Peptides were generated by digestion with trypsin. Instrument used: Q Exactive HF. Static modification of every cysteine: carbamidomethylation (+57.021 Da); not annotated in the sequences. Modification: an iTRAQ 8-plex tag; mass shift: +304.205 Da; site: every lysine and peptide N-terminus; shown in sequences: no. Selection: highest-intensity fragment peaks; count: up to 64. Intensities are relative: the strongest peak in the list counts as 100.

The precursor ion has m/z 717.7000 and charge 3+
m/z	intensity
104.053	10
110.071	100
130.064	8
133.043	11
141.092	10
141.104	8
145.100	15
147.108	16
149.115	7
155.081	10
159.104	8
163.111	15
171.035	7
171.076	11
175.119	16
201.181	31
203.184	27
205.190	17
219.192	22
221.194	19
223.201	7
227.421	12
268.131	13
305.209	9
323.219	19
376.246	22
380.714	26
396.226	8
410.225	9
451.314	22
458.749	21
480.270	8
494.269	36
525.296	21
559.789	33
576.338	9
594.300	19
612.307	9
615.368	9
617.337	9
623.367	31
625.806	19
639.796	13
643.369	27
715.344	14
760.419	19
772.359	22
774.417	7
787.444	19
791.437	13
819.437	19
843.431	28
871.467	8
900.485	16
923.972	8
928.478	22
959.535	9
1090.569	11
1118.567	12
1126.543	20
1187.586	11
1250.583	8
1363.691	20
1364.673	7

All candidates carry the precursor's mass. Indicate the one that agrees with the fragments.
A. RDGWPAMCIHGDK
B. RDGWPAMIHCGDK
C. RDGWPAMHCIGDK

Final answer: A, RDGWPAMCIHGDK.

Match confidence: 99%
Marked peaks: 110.07 [Imm-H]; 494.27 [b6^2+]; 559.79 [b7^2+]; 623.37 [y3]; 380.71 [y4^2+]; 451.31 [y1]; 458.75 [b5^2+]; 760.42 [y4]; 819.44 [b4]; 639.80 [b8^2+]; 1118.57 [b7]; 133.04 [Imm-C(cam)]; 1090.57 [a7]; 104.05 [Imm-M]; 410.23 [b4^2+]; 305.21 [intact tag]; 576.34 [b2]